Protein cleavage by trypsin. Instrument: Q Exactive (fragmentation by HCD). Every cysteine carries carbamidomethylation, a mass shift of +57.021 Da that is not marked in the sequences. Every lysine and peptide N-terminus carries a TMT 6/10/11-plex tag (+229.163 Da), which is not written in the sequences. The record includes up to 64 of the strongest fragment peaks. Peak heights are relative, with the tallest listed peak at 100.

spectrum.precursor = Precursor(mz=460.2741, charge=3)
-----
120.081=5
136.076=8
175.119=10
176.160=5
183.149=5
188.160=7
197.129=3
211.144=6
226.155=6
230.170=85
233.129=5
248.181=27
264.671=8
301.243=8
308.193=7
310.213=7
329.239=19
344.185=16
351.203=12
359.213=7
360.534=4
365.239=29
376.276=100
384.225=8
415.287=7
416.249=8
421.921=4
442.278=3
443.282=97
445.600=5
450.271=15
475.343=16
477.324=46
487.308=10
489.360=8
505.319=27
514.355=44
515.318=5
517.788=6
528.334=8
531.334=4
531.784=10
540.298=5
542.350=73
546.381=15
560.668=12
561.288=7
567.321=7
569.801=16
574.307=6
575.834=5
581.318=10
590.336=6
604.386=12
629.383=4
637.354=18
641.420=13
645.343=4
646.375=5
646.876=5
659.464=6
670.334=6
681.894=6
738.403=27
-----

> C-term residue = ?
That is lysine (K).

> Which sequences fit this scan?
* VNVVTCTK (0.99)

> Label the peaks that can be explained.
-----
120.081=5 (unassigned)
136.076=8 (unassigned)
175.119=10 (unassigned)
176.160=5 (unassigned)
183.149=5 (unassigned)
188.160=7 (unassigned)
197.129=3 (unassigned)
211.144=6 (unassigned)
226.155=6 (unassigned)
230.170=85 (intact tag)
233.129=5 (unassigned)
248.181=27 (unassigned)
264.671=8 (unassigned)
301.243=8 (a(1)+)
308.193=7 (unassigned)
310.213=7 (unassigned)
329.239=19 (b(1)+)
344.185=16 (unassigned)
351.203=12 (unassigned)
359.213=7 (unassigned)
360.534=4 (unassigned)
365.239=29 (unassigned)
376.276=100 (y(1)+)
384.225=8 (unassigned)
415.287=7 (a(2)+)
416.249=8 (unassigned)
421.921=4 (unassigned)
442.278=3 (unassigned)
443.282=97 (b(2)+)
445.600=5 (unassigned)
450.271=15 (unassigned)
475.343=16 (unassigned)
477.324=46 (y(2)+)
487.308=10 (unassigned)
489.360=8 (unassigned)
505.319=27 (unassigned)
514.355=44 (a(3)+)
515.318=5 (unassigned)
517.788=6 (unassigned)
528.334=8 (unassigned)
531.334=4 (unassigned)
531.784=10 (unassigned)
540.298=5 (unassigned)
542.350=73 (b(3)+)
546.381=15 (unassigned)
560.668=12 (unassigned)
561.288=7 (unassigned)
567.321=7 (unassigned)
569.801=16 (unassigned)
574.307=6 (unassigned)
575.834=5 (unassigned)
581.318=10 (unassigned)
590.336=6 (unassigned)
604.386=12 (unassigned)
629.383=4 (unassigned)
637.354=18 (y(3)+)
641.420=13 (b(4)+)
645.343=4 (unassigned)
646.375=5 (unassigned)
646.876=5 (unassigned)
659.464=6 (unassigned)
670.334=6 (unassigned)
681.894=6 (unassigned)
738.403=27 (y(4)+)
-----